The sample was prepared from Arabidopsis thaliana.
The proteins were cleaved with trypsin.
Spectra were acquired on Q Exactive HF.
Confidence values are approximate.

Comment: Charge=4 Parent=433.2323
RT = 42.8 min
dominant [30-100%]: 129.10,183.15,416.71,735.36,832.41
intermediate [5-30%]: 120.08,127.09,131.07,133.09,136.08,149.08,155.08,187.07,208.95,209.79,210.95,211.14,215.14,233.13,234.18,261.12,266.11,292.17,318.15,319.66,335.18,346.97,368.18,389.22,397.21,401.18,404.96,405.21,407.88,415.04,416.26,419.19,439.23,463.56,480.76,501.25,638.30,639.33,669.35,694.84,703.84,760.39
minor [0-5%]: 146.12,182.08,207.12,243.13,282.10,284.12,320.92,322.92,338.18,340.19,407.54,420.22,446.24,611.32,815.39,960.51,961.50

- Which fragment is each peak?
  182.08 y1 +Y
338.18 y2 +R
501.25 y3 +Y
638.30 y4 +H
319.66 y4^2
735.36 y5 +P
368.18 y5^2
832.41 y6 +P
416.71 y6^2
960.51 y7 +K
480.76 y7^2
407.54 y9^3 +PY
639.33 y10^2 +G
703.84 y11^2 +E
760.39 y12^2 +I
404.96 y13^4 +P
211.14 b2 +IP
815.39 y6-17
694.84 y11-18^2
183.15 a2
127.09 internal GP-28
155.08 internal GP
187.07 internal EG
215.14 internal IE-28
233.13 internal PY-28
243.13 internal IE
261.12 internal PY
266.11 internal EGP-18
284.12 internal EGP
292.17 internal YK
318.15 internal GPY
340.19 internal PIE
389.22 internal PYK
397.21 internal PIEG
446.24 internal GPYK
136.08 imm. Y
405.21 y13^4 M+1
407.88 y9^3 M+1

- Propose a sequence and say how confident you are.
  IPIEGPYKPPHYRY, 0.99